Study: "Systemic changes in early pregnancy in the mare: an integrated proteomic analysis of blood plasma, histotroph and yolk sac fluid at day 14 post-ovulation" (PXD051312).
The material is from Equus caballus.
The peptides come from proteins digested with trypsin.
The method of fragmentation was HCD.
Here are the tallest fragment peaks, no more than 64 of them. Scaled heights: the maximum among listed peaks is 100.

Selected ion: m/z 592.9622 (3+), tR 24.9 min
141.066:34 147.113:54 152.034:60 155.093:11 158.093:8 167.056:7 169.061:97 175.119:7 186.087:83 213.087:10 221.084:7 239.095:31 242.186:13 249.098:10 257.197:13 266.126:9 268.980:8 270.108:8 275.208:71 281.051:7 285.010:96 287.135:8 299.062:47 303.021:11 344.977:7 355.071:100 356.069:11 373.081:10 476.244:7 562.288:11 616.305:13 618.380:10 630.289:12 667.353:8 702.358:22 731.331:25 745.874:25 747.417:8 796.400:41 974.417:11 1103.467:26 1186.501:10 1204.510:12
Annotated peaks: 147.113 y1 | 275.208 y2 | 618.380 y5 | 747.417 y6 | 702.358 y12++ | 745.874 y13++ | 796.400 y14++ | 186.087 b2 | 287.135 b3 | 257.197 y2-H2O | 169.061 b2-NH3 | 270.108 b3-NH3 | 158.093 a2 | 242.186 internal IK
Rank 1: GQTSGRVDDNEETIKK
Reliability: 0.90
Not ruled out: none close
Modifications: none | Matched intensity: 43% | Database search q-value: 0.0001 | Measured neutral mass: 1775.865 Da